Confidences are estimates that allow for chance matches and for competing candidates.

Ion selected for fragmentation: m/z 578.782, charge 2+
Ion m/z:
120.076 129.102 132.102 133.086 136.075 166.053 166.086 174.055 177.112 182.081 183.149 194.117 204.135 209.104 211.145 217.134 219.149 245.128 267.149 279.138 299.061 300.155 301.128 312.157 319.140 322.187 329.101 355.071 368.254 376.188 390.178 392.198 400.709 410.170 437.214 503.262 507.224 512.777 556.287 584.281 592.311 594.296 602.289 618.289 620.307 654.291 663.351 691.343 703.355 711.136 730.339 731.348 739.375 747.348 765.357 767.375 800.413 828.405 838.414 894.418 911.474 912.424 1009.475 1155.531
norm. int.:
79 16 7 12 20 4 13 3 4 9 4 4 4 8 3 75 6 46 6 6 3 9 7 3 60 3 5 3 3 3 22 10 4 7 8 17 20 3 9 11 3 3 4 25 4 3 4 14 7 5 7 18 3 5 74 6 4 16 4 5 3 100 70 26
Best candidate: FPFFDIAHY (confidence 99%)
Formula: C60H73N11O13
Theoretical neutral mass: 1155.5389 Da
Explained intensity: 67%
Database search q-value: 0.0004
Species: Homo sapiens
Peaks accounted for:
m/z 182.081: y(1)+
m/z 319.140: y(2)+
m/z 390.178: y(3)+
m/z 503.262: y(4)+
m/z 618.289: y(5)+
m/z 765.357: y(6)+
m/z 912.424: y(7)+
m/z 1009.475: y(8)+
m/z 245.128: b(2)+
m/z 392.198: b(3)+
m/z 654.291: b(5)+
m/z 767.375: b(6)+
m/z 838.414: b(7)+
m/z 301.128: y(2)-H2O+
m/z 747.348: y(6)-H2O+
m/z 894.418: y(7)-H2O+
m/z 217.134: a(2)+
m/z 209.104: internal-AH
m/z 300.155: internal-DIA
m/z 322.187: internal-IAH
m/z 376.188: internal-FDI
m/z 410.170: internal-FFD
m/z 437.214: internal-DIAH
m/z 507.224: internal-PFFD
m/z 620.307: internal-PFFDI
m/z 691.343: internal-PFFDIA
m/z 136.075: Y immonium

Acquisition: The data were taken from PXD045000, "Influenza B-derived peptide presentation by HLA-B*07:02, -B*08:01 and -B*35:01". Organism of origin: Homo sapiens. Sample conditions: strain: C1R.B*35:01; material: B-lymphoblastoid cells; genotype: transfected with HLA-B*35:01; treatment: uninfected; extract: HLA class I peptides immunopurified with W6/32 antibody; fraction: pool 6. These peptides were analyzed without prior protease digestion. Which instrument? Q Exactive.